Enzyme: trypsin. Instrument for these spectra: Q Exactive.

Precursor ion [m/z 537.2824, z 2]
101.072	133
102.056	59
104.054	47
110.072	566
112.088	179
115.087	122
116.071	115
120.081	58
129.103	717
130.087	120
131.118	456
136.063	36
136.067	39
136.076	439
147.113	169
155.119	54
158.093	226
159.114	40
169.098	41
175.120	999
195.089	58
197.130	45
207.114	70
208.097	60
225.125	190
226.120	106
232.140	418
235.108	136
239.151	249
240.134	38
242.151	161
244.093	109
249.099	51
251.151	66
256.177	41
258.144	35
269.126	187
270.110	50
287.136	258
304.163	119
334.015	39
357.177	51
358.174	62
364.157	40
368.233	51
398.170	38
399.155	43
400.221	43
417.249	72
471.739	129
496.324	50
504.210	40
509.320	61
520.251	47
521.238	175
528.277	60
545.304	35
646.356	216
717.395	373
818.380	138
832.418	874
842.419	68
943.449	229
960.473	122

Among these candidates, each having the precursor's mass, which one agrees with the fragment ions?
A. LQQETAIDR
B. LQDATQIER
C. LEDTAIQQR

LQDATQIER, candidate B.

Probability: 0.99
Interpreted peaks: 175.120 is y1; 832.418 is y7; 717.395 is y6; 287.136 is y2-17; 943.449 is y8-17; 158.093 is y1-17; 646.356 is y5; 225.125 is b2-17; 112.088 is imm R-17; 242.151 is b2; 101.072 is imm Q; 471.739 is y8-18^2+; 960.473 is y8; 304.163 is y2; 244.093 is internal QD; 417.249 is y3; 528.277 is prec-18^2+; 102.056 is imm E; 357.177 is b3; 400.221 is y3-17; 545.304 is y4